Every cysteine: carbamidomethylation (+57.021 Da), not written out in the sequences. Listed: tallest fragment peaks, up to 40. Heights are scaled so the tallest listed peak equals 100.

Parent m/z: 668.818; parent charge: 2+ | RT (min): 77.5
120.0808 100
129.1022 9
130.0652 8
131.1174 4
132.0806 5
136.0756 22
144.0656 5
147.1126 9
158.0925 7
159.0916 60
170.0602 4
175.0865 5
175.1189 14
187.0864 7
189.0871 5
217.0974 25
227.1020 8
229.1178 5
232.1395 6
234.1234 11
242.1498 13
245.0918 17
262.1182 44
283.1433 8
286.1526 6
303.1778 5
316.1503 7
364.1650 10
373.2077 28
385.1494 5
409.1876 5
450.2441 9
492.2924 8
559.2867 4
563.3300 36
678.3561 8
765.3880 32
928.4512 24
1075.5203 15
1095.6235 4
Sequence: FNFYSDLFAGR (prob. 99%)
Modified residues: none; Formula: C64H85N15O17; Source protein: ribose-phosphate diphosphokinase (prs, Q73J53); Residues: 58-68; Protein's organism: Treponema denticola
Fragment ions: 120.0808 is immonium F, 136.0756 is immonium Y, 158.0925 is y1-NH3, 175.1189 is y1, 229.1178 is int. DL, 232.1395 is y2, 234.1234 is a2, 245.0918 is b2-NH3, 262.1182 is b2, 286.1526 is y3-NH3, 303.1778 is y3, 316.1503 is int. SDL, 409.1876 is b3, 450.2441 is y4, 563.3300 is y5, 678.3561 is y6, 765.3880 is y7, 928.4512 is y8, 1075.5203 is y9

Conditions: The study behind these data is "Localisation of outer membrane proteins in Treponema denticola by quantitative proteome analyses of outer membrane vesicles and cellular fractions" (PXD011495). The sample material stems from Treponema denticola ATCC 35405. Sample conditions: strain: ATCC 35405. Cleaved with trypsin. The data come from Q Exactive.